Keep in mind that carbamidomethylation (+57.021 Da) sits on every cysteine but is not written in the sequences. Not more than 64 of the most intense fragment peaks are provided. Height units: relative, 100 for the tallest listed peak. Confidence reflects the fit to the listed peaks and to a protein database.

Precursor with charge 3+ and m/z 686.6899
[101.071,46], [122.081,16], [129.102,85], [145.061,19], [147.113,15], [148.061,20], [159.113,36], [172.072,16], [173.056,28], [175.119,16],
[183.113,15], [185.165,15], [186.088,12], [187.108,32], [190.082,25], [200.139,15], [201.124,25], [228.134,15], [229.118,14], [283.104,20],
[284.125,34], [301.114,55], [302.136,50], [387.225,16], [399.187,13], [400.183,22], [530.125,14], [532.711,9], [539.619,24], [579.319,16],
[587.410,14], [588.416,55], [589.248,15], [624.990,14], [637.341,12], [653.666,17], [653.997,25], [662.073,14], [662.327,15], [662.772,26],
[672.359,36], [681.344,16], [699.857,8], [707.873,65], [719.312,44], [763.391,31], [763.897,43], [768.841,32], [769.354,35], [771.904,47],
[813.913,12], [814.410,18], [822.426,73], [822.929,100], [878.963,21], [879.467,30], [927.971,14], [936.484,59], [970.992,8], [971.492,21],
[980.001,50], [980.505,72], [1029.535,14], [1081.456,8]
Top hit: VSDLTQAAN(+0.98)KNNDALRQAK, probable
PTMs: deamidation on N9; Elemental formula: C84H144N28O32; Theoretical neutral mass: 2057.0501 Da; Error: -1.1 ppm; Source protein: Desmin (DES, P17661); Taxon: Homo sapiens; Neutral mass: 2057.048 Da
Peak annotations: 822.929 is y15 2+ isotope, 129.102 is y1-H2O, 822.426 is y15 2+, 980.505 is y18 2+ isotope, 707.873 is y13 2+, 936.484 is y17 2+, 301.114 is int. NDA, 980.001 is y18 2+, 302.136 is b3, 771.904 is y14 2+, 101.071 is immonium Q, 763.897 is y14-NH3 2+ isotope, 159.113 is a2, 672.359 is y12 2+, 284.125 is b3-H2O, 187.108 is b2, 763.391 is y14-NH3 2+, 879.467 is y16 2+ isotope, 201.124 is y2-NH3, 653.997 is y18 3+ isotope, 971.492 is y18-NH3 2+, 878.963 is y16 2+, 814.410 is y15-NH3 2+ isotope, 653.666 is y18 3+, 579.319 is y10 2+, 200.139 is y2-H2O, 147.113 is y1, 1029.535 is b10, 927.971 is y17-NH3 2+, 813.913 is y15-NH3 2+, 970.992 is y18-H2O 2+

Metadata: Source organism: Homo sapiens. Deep proteome mapping of normal healthy human ureter tissue. Whole-tissue protein extract was prefractionated by OFFGel isoelectric focusing into 12 fractions, each digested and analysed separately, and the resulting proteome was compared qualitatively with urine, urinary exosome, kidney, bladder and prostate databases. Conditions of this sample: run type: fraction series; material: ureter tissue; clinical group: healthy; extract: whole tissue protein extract, OFFGel isoelectric focusing prefractionation, tryptic digest; method: Q Exactive, 120 min reversed-phase gradient, DDA; fraction: OFFGel fraction 2. Peptides were generated by digestion with trypsin. Fragmentation was carried out by HCD.